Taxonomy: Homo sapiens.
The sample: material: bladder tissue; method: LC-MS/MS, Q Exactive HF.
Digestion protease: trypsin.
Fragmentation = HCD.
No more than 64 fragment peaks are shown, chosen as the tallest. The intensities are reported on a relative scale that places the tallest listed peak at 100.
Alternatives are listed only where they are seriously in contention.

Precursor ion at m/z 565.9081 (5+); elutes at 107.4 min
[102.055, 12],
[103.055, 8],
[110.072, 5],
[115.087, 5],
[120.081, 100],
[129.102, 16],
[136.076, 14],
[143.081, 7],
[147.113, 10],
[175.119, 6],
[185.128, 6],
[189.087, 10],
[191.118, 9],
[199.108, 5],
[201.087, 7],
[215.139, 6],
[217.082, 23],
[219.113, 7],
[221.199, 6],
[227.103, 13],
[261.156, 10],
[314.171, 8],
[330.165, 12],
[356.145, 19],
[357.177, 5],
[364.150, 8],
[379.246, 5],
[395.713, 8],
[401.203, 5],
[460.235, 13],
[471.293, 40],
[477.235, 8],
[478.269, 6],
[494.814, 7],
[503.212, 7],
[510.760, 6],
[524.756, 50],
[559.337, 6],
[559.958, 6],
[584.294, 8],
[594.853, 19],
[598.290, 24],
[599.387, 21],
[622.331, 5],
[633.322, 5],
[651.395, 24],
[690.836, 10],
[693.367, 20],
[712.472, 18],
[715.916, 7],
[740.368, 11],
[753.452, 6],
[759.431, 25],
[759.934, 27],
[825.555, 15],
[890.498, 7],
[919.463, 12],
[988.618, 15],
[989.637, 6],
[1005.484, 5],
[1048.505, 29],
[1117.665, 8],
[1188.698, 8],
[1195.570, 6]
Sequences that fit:
1. KHIQDAPEEFISELAEYLIKPLNK, probability 99%
Molecular formula: C130H205N31O39
Theoretical neutral mass: 2824.5011 Da
Precursor error: +1.1 ppm
Organism: Homo sapiens
Observed mass: 2824.504 Da
Order taken from the database: K1-I3, Q4-D5, P21-L22
Ion assignments:
[102.055, 12] [imm. E],
[103.055, 8] [?],
[110.072, 5] [imm. H],
[115.087, 5] [?],
[120.081, 100] [imm. F],
[129.102, 16] [y1-H2O],
[136.076, 14] [imm. Y],
[143.081, 7] [?],
[147.113, 10] [y1],
[175.119, 6] [?],
[185.128, 6] [int LA],
[189.087, 10] [int SE-CO],
[191.118, 9] [?],
[199.108, 5] [int PE-CO],
[201.087, 7] [int AE],
[215.139, 6] [?],
[217.082, 23] [int SE],
[219.113, 7] [?],
[221.199, 6] [?],
[227.103, 13] [int PE],
[261.156, 10] [y2],
[314.171, 8] [int ELA],
[330.165, 12] [int ISE],
[356.145, 19] [int PEE],
[357.177, 5] [int IQD],
[364.150, 8] [int AEY],
[379.246, 5] [b3],
[395.713, 8] [b7++],
[401.203, 5] [int SELA],
[460.235, 13] [b8++],
[471.293, 40] [y4],
[477.235, 8] [int EFIS],
[478.269, 6] [?],
[494.814, 7] [y8++],
[503.212, 7] [int PEEF],
[510.760, 6] [?],
[524.756, 50] [b9++],
[559.337, 6] [y9++],
[559.958, 6] [?],
[584.294, 8] [?],
[594.853, 19] [y10++],
[598.290, 24] [b10++],
[599.387, 21] [y5],
[622.331, 5] [b5],
[633.322, 5] [?],
[651.395, 24] [y11++],
[690.836, 10] [?],
[693.367, 20] [b6],
[712.472, 18] [y6],
[715.916, 7] [y12++],
[740.368, 11] [?],
[753.452, 6] [?],
[759.431, 25] [y13++],
[759.934, 27] [y13++ M+1],
[825.555, 15] [y7],
[890.498, 7] [?],
[919.463, 12] [b8],
[988.618, 15] [y8],
[989.637, 6] [?],
[1005.484, 5] [?],
[1048.505, 29] [b9],
[1117.665, 8] [y9],
[1188.698, 8] [y10],
[1195.570, 6] [b10]